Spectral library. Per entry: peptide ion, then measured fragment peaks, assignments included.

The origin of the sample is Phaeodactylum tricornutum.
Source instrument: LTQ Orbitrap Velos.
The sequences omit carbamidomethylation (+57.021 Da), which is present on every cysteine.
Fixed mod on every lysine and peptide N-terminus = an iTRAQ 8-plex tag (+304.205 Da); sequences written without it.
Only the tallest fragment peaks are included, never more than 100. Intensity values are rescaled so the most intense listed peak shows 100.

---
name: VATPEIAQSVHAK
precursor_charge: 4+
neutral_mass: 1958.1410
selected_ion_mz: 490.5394
peak_mz: [110.071, 127.086, 136.076, 139.087, 141.093, 141.102, 143.104, 145.101, 145.109, 147.106, 147.111, 149.116, 153.106, 153.111, 157.097, 159.104, 161.111, 175.119, 181.097, 199.108, 200.103, 201.183, 203.184, 205.190, 215.139, 217.134, 219.194, 221.194, 223.201, 227.103, 265.682, 274.686, 287.136, 305.204, 314.208, 328.205, 330.209, 340.186, 368.193, 376.280, 379.742, 392.729, 403.274, 404.276, 411.224, 418.293, 423.259, 428.253, 431.723, 441.230, 447.319, 449.269, 451.314, 455.930, 461.933, 474.317, 475.314, 478.285, 478.774, 486.037, 487.290, 510.834, 522.307, 522.351, 522.807, 523.263, 532.336, 539.283, 548.368, 550.352, 558.352, 576.362, 578.850, 579.348, 608.310, 626.317, 633.359, 634.866, 643.870, 659.411, 674.389, 683.390, 692.398, 707.371, 740.409, 758.481, 784.446, 802.459, 804.813, 845.511, 894.772, 973.566, 1044.610, 1079.587, 1786.144, 1817.569, 1859.826, 1951.306, 1962.031, 1962.447]
y: [35, 4, 7, 10, 8, 4, 4, 6, 7, 6, 8, 8, 28, 9, 8, 8, 9, 5, 3, 38, 10, 16, 9, 12, 5, 4, 19, 10, 12, 65, 8, 6, 4, 20, 20, 5, 40, 15, 5, 11, 5, 5, 4, 80, 9, 9, 17, 5, 4, 3, 7, 4, 53, 6, 48, 6, 100, 7, 10, 7, 11, 4, 5, 54, 70, 6, 17, 5, 16, 4, 29, 47, 6, 49, 4, 4, 4, 18, 38, 61, 6, 4, 51, 5, 5, 11, 9, 16, 4, 24, 4, 10, 10, 6, 4, 5, 4, 3, 12, 5]
ann: ["H immonium", null, null, null, null, null, null, null, null, null, null, null, null, null, null, null, null, null, "int. TP-H2O", "int. TP", "int. AQ", null, null, null, null, null, null, null, null, "int. PE", null, null, "int. AQS", null, null, null, "y3^2", "int. PEI", null, "a1", "y4^2", null, null, "b1", "int. PEIA", null, "y5^2", null, null, "int. TPEI", "a2", null, "y1", null, "y10^3", null, "b2", "y6-H2O^2", "y6-NH3^2", "precursor-H2O^4", "y6^2", null, null, "y2", "y7^2", null, null, "int. PEIAQ", "a3", null, "b3-H2O", "b3", null, "y8^2", null, "int. PEIAQS", null, "y9-H2O^2", "y9^2", "y3", null, "y10-H2O^2", "y10^2", null, null, "y4", "b5-H2O", "b5", null, "y5", null, "y6", "y7", null, null, null, null, null, null, null]
How sure: secure

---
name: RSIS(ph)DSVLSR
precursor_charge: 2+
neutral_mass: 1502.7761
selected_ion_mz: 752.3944
peak_mz: [110.071, 112.087, 124.843, 130.060, 145.099, 157.098, 157.107, 158.092, 163.111, 167.123, 175.118, 201.124, 201.183, 202.117, 202.283, 203.183, 205.189, 219.194, 227.116, 245.125, 246.097, 262.150, 274.230, 294.740, 309.091, 322.234, 358.211, 375.235, 385.223, 385.330, 389.693, 419.290, 423.241, 444.281, 447.663, 457.755, 461.309, 466.753, 470.308, 474.298, 475.755, 502.288, 507.286, 516.290, 520.346, 531.317, 543.325, 548.351, 561.334, 572.837, 580.724, 603.305, 633.433, 663.326, 671.374, 673.410, 676.353, 682.901, 685.893, 694.395, 694.890, 703.402, 712.409, 730.449, 745.397, 747.471, 773.469, 828.449, 845.470, 858.459, 863.478, 894.938, 914.484, 927.486, 932.503, 933.493, 945.497, 948.057, 985.548, 986.546, 1003.575, 1014.557, 1031.582, 1032.539, 1084.564, 1116.633, 1145.643, 1203.698, 1213.686, 1235.990, 1242.698, 1248.708, 1249.724]
y: [7, 13, 4, 5, 5, 4, 4, 21, 4, 4, 67, 6, 24, 5, 4, 9, 5, 10, 4, 19, 4, 12, 4, 3, 4, 4, 10, 7, 4, 4, 3, 6, 21, 17, 3, 9, 10, 18, 5, 6, 4, 9, 5, 11, 6, 6, 10, 4, 71, 5, 3, 4, 4, 5, 5, 7, 6, 5, 6, 24, 50, 100, 40, 6, 4, 5, 5, 13, 44, 8, 10, 4, 11, 5, 17, 6, 25, 4, 6, 6, 22, 6, 16, 5, 14, 6, 4, 8, 5, 4, 5, 5, 6]
ann: [null, "R-NH3 immonium", null, null, null, null, "y1-H2O", "y1-NH3", null, null, "y1", "int. SI", null, null, null, null, null, null, null, "y2-NH3", null, "y2", null, null, null, null, "y3-NH3", "y3", null, null, null, null, "b5-H3PO4^2", null, null, null, "b1", "b6-H3PO4^2", null, "y4", null, null, null, "b7-H3PO4^2", "a2", "b2-NH3", "y5-H2O", "b2", "y5", "b8-H3PO4^2", null, null, "a3", null, null, null, "y6", null, null, null, null, "precursor-H3PO4^2", null, "b4-H3PO4", "y7-H3PO4", null, null, "b4", "b5-H3PO4", "y8-H3PO4", null, null, null, null, "b6-H3PO4", "b6-H3PO4 isotope", "y9-H3PO4", null, null, null, null, null, "b7-H3PO4", null, null, null, null, null, null, null, null, null, null]
How sure: secure

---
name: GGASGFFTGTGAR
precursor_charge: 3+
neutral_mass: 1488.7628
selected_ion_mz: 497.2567
peak_mz: [100.328, 103.198, 107.474, 110.071, 112.086, 126.357, 129.102, 136.075, 141.093, 143.101, 143.109, 145.107, 147.108, 152.703, 153.108, 154.482, 157.095, 158.092, 159.103, 160.088, 161.111, 162.094, 162.608, 163.098, 164.094, 166.086, 166.100, 175.118, 177.100, 183.150, 198.236, 199.180, 201.124, 201.183, 203.183, 218.149, 219.193, 221.128, 221.191, 226.441, 227.173, 271.176, 273.071, 280.159, 303.176, 305.209, 347.286, 362.230, 367.232, 380.142, 384.262, 385.692, 386.213, 388.748, 402.745, 404.238, 418.293, 419.251, 420.021, 424.267, 443.232, 449.262, 451.316, 461.246, 475.316, 480.322, 490.290, 544.281, 562.291, 568.340, 571.318, 596.328, 616.329, 634.340, 672.906, 688.437, 691.347, 709.361, 721.412, 743.407, 753.415, 781.416, 794.184, 804.454, 817.369, 889.427, 889.523, 912.753, 1135.293, 1257.394]
y: [3, 3, 3, 16, 4, 3, 11, 16, 5, 7, 4, 7, 5, 3, 14, 3, 3, 9, 7, 7, 5, 6, 3, 100, 3, 5, 4, 43, 4, 6, 3, 7, 4, 12, 5, 4, 13, 6, 5, 3, 3, 17, 3, 10, 4, 8, 5, 7, 5, 3, 5, 3, 8, 6, 9, 9, 7, 11, 4, 6, 7, 6, 10, 18, 4, 6, 8, 6, 21, 4, 22, 11, 5, 28, 4, 13, 12, 14, 3, 4, 14, 14, 3, 4, 4, 5, 4, 3, 3, 4]
ann: [null, null, null, null, "R-NH3 immonium", null, null, null, null, null, null, null, null, null, null, null, null, "y1-NH3", null, null, null, null, null, null, null, null, null, "y1", null, null, null, null, null, null, null, null, null, null, null, null, null, null, null, null, "y3", "intact tag", null, "b1", null, null, null, null, "y4-H2O", null, null, null, null, "b2", null, null, "y5-H2O", null, null, "y5", null, null, "b3", "y6-H2O", "y6", null, null, null, "b5-H2O", "b5", null, null, "y7-H2O", "y7", null, null, "a6", "b6", null, null, null, null, null, null, null, null]
How sure: secure

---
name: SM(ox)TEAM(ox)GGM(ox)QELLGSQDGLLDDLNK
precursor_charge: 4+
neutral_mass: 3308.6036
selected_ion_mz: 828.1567
peak_mz: [104.308, 110.419, 142.832, 145.101, 159.833, 165.069, 192.689, 201.122, 201.183, 203.184, 219.194, 221.194, 229.119, 237.678, 244.093, 258.109, 273.618, 295.278, 301.112, 302.019, 305.790, 343.264, 344.145, 388.147, 391.515, 411.705, 413.243, 420.708, 445.168, 451.317, 490.895, 497.174, 506.571, 510.502, 539.281, 540.241, 548.332, 551.245, 558.254, 565.359, 565.610, 593.259, 604.395, 615.762, 616.815, 618.297, 623.363, 624.762, 641.317, 653.318, 671.337, 678.444, 688.793, 694.400, 695.733, 721.316, 744.310, 745.300, 752.813, 753.314, 769.366, 773.367, 777.853, 784.733, 793.471, 815.108, 819.502, 831.531, 838.654, 840.407, 864.381, 890.479, 891.463, 891.543, 908.498, 923.441, 945.579, 962.569, 987.443, 1019.585, 1021.581, 1044.466, 1075.719, 1090.595, 1101.483, 1124.587, 1145.078, 1185.529, 1248.521, 1250.551, 1256.562, 1284.454, 1285.221, 1406.060, 1432.624, 1539.699, 1618.730, 1619.567, 1817.692, 1859.876]
y: [6, 5, 6, 11, 5, 5, 6, 6, 18, 7, 20, 8, 13, 6, 7, 16, 9, 5, 7, 7, 5, 5, 17, 8, 6, 6, 6, 6, 7, 34, 5, 6, 5, 6, 6, 8, 11, 16, 9, 71, 7, 6, 7, 5, 5, 5, 14, 9, 6, 9, 9, 20, 13, 16, 5, 13, 9, 9, 8, 100, 22, 6, 10, 5, 28, 6, 5, 10, 5, 32, 5, 7, 6, 5, 83, 8, 8, 7, 29, 7, 47, 14, 5, 6, 20, 6, 6, 6, 23, 7, 5, 6, 5, 5, 6, 7, 7, 5, 11, 8]
ann: [null, null, null, null, null, null, null, null, null, null, null, null, null, null, null, null, null, null, "int. QDG", null, null, null, "int. LDD", "int. GSQD", null, null, "int. ELLG", null, null, "y1", null, null, null, null, "b2", null, "y2-NH3", null, null, "y2", null, null, null, null, null, null, null, null, null, null, null, "y3", null, null, null, null, null, null, null, null, "b4", null, null, null, "y4", null, null, null, null, "b5", null, "y5-H2O", "y5-NH3", null, "y5", "b6-CH4SO", null, null, "b6", null, "y6", "b7", null, null, "b8", null, null, null, "b9", null, null, null, null, null, null, null, null, null, null, null]
How sure: secure

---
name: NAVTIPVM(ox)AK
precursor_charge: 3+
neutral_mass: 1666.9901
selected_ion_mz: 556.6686
peak_mz: [102.055, 110.071, 136.076, 141.093, 141.102, 143.099, 143.109, 145.101, 145.109, 147.110, 149.116, 153.111, 157.097, 159.104, 161.110, 163.111, 169.134, 175.119, 183.113, 197.128, 201.183, 203.184, 205.190, 219.194, 221.194, 223.201, 245.649, 254.151, 273.618, 295.183, 303.198, 305.215, 335.198, 336.701, 344.164, 345.706, 352.733, 384.733, 387.205, 388.284, 393.243, 401.259, 415.200, 419.254, 420.237, 425.278, 425.612, 433.258, 451.316, 462.294, 477.259, 489.799, 490.291, 495.972, 496.305, 508.276, 521.353, 522.353, 523.280, 531.060, 531.310, 531.559, 532.336, 535.513, 535.814, 535.998, 552.366, 561.365, 566.299, 568.334, 575.349, 584.878, 589.358, 605.391, 606.348, 606.387, 606.680, 609.854, 618.343, 645.375, 646.380, 655.375, 660.710, 668.388, 669.389, 672.396, 689.402, 690.406, 704.456, 759.462, 768.459, 775.496, 784.415, 785.479, 801.512, 803.490, 848.935, 849.422, 865.510, 1671.169]
y: [4, 6, 6, 7, 6, 5, 5, 6, 13, 6, 5, 8, 7, 8, 9, 9, 50, 7, 5, 35, 35, 19, 7, 40, 15, 5, 5, 4, 4, 4, 17, 11, 14, 32, 27, 28, 3, 5, 4, 4, 15, 20, 4, 18, 7, 7, 8, 76, 52, 10, 11, 5, 53, 5, 11, 13, 3, 52, 16, 16, 55, 23, 4, 3, 6, 6, 5, 7, 4, 5, 5, 5, 56, 38, 4, 5, 7, 5, 4, 8, 14, 5, 10, 4, 58, 97, 5, 100, 7, 7, 12, 10, 6, 32, 40, 60, 4, 3, 50, 4]
ann: [null, null, null, null, null, null, null, null, null, null, null, null, null, null, null, null, "int. PV-CO", null, null, "int. PV", null, null, null, null, null, null, null, null, null, null, "y3-CH4SO^2", "intact tag", "y3^2", null, "int. PVM(ox)", null, "y4-CH4SO^2", "y4^2", null, null, null, "y5-CH4SO^2", "int. PVM(ox)A", "b1", null, null, null, "y5^2", "y1", "a2", null, "y6^2", "b2", null, null, null, null, "y2", null, null, null, null, null, null, null, null, null, "a3", null, null, null, null, "b3", "y3-CH4SO", null, "y3-CH4SO isotope", null, null, null, null, null, null, null, null, "y3", "b4-H2O", null, "b4", "y4-CH4SO", null, "y4", "a5", null, "b5-H2O", "y5-CH4SO", "b5", null, null, "y5", null]
How sure: secure